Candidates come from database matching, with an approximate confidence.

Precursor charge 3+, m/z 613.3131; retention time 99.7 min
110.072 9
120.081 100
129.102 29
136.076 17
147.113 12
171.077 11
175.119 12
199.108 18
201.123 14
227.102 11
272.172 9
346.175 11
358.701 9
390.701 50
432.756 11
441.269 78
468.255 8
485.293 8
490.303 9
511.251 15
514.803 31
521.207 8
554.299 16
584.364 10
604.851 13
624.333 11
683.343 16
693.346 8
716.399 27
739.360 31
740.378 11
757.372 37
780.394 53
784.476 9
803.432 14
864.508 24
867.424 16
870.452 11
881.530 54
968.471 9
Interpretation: EGVKDIDITSPEFM(ox)IK, probability 90%
Mods: oxidation on M14
Chemical formula: C81H132N18O28S
Theoretical neutral mass: 1836.9179 Da
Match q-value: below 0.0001
Source protein: AHNAK nucleoprotein (Ahnak, E9Q616)
Protein positions: 169-184
Taxon: Mus musculus
Measured neutral mass: 1836.917 Da
Residues whose order the peaks leave open: E1-D7, F13-I15
Marked peaks: 120.081 F immonium | 780.394 y6 | 390.701 y6^2 | 757.372 b7 | 739.360 b7-H2O | 129.102 y1-H2O | 716.399 y6-CH4SO | 199.108 b4-NH3^2 | 683.343 y5 | 554.299 y4 | 867.424 y7 | 511.251 b5-H2O | 803.432 y7-CH4SO | 147.113 y1 | 624.333 b6-H2O | 870.452 b8 | 227.102 internal PE | 358.701 y6-CH4SO^2 | 968.471 y8 | 490.303 y4-CH4SO | 521.207 internal PEFM(ox)

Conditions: The sample analysed here came from Mus musculus. Recorded for this sample: genotype: wild type; material: lung; extract: integral membrane fraction (carbonate-extracted); time: adult. Cleavage enzyme: trypsin.